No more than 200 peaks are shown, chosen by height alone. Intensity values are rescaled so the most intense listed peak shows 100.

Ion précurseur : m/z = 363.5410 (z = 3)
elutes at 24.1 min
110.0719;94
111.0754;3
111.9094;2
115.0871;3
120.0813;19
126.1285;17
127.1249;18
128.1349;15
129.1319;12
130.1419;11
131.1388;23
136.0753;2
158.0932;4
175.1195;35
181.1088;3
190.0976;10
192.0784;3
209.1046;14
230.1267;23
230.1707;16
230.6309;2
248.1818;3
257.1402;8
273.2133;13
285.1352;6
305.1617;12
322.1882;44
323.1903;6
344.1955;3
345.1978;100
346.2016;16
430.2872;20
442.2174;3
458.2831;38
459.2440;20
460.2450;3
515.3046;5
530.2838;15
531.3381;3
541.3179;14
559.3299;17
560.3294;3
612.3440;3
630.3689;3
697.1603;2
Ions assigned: y1 (175.12), y2 (322.19), y3 (459.24), y3++ (230.13), y4 (530.28), b1 (345.20), b2 (458.28), b3 (559.33), b4 (630.37), y1-NH3 (158.09), y2-NH3 (305.16), y3-NH3 (442.22), b3-H2O (541.32), a2 (430.29), a3 (531.34), AH-CO internal (181.11), AH internal (209.10), HF-CO internal (257.14), HF internal (285.14), imm(H) (110.07), imm(F) (120.08), intact tag (230.17), reporter ion (126.13), reporter ion (127.12), reporter ion (128.13), reporter ion (129.13), reporter ion (130.14), reporter ion (131.14), imm(H) 13C (111.08), y3++ 13C (230.63), y2 13C (323.19), b1 13C (346.20), y3 13C (460.25), b3 13C (560.33)
Best hit: [TMT6plex]-DLTAHFR, 99%
Mods: a TMT 6/10/11-plex tag on the N-terminus | Molecular formula: C46[13C]4H78N13[15N]O13 | Intensity explained: 93% | Cleavages seen: 6 of 6 | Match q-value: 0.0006

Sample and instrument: Sampled organism(s): Homo sapiens. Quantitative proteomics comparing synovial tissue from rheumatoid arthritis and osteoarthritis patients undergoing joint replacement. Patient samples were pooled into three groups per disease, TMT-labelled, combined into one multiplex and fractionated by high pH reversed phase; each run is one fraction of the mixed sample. Recorded for this sample: run type: fraction series; material: synovial tissue; mixed groups: rheumatoid arthritis pools and osteoarthritis pools; extract: high pH reversed-phase peptide fraction. The digesting enzyme was trypsin. Fragment spectra were generated by HCD and measured on Q Exactive.